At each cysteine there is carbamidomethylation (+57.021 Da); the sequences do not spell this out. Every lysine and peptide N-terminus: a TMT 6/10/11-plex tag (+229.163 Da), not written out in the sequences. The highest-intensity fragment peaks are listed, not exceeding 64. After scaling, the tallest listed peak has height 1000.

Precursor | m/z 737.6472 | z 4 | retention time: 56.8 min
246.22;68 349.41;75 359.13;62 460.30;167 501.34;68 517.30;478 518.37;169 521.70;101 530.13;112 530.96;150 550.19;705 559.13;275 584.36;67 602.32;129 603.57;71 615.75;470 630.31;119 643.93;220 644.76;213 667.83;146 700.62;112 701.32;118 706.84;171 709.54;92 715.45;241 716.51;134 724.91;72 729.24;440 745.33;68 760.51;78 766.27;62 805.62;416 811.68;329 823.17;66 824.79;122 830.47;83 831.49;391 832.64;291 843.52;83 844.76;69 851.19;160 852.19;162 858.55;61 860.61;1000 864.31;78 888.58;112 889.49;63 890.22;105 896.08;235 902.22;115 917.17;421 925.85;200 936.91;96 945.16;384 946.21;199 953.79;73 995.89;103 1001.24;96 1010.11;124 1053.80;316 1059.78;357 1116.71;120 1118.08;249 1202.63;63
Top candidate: GTITIQDTGIGMTQEELVSNLGTIAR
Reliability: 0.99
Modifications: only the fixed ones
Formula: C122[13C]4H216N33[15N]O44S
Observed mass: 2946.560 Da
Identified fragments:
y2 246.22
y3 359.13
y4 460.30
b3 501.34
y5 517.30
y5+i 518.37
b4-H2O 584.36
b4 602.32
y6 630.31
b12^2 709.54
b5 or y13^2 715.45
y14^2 766.27
y8 831.49
b6 843.52
b15^2 888.58
y18^2 945.16
y19^2 995.89
b9 1116.71

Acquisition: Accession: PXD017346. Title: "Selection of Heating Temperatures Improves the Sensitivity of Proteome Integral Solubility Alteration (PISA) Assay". This sample is of Homo sapiens origin. Sample conditions: material: cell line lysate. Proteins were cut into peptides with trypsin. Fragmentation: CID; instrument: Orbitrap Fusion. Expect fragment mass errors of up to 0.5 m/z.